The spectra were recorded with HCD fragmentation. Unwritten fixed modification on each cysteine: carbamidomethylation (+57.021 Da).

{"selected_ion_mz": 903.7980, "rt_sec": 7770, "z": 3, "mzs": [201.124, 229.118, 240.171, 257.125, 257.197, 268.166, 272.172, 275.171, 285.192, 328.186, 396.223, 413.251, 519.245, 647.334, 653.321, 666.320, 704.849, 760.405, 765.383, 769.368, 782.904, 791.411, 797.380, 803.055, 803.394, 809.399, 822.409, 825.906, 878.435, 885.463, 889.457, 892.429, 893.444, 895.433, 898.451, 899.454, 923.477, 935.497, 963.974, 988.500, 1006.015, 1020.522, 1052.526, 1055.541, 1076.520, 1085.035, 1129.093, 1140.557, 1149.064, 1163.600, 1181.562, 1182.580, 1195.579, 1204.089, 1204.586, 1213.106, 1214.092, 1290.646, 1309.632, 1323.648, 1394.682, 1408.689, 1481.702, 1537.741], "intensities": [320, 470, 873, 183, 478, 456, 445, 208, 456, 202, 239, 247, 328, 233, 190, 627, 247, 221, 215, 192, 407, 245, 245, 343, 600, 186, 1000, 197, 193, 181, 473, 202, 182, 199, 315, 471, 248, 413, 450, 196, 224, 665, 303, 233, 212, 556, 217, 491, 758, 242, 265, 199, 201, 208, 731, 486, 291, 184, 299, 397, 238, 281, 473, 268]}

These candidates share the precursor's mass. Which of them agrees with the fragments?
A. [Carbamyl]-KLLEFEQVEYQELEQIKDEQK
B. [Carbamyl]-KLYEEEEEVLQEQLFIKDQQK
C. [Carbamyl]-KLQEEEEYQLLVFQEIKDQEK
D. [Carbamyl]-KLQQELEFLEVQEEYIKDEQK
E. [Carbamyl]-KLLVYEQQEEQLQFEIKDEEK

D, peptide [Carbamyl]-KLQQELEFLEVQEEYIKDEQK. Match counts for b and y ions: 5 for A, 4 for B, 7 for C, 20 for D and 2 for E.

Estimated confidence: probable, 95%
Peak assignments:
m/z 1149.064: y18++
m/z 1204.586: y19-NH3++
m/z 1020.522: y16++
m/z 1085.035: y17++
m/z 1140.557: y18-NH3++
m/z 1213.106: y19++
m/z 257.197: a2
m/z 899.454: y14++
m/z 229.118: internal-EV
m/z 268.166: b2-NH3
m/z 285.192: b2
m/z 963.974: y15++
m/z 519.245: y4
m/z 201.124: internal-EV-CO
m/z 1052.526: y8
m/z 1309.632: y10
m/z 1408.689: y11
m/z 1537.741: y12
m/z 1181.562: y9
m/z 923.477: y7
m/z 413.251: b3
m/z 704.849: y11++
m/z 396.223: b3-NH3
m/z 647.334: y5
m/z 1076.520: y17-NH3++
m/z 275.171: y2
m/z 1204.089: y19-H2O++
m/z 825.906: y13++
m/z 769.368: y12++
m/z 653.321: b5-NH3
m/z 257.125: internal-QQ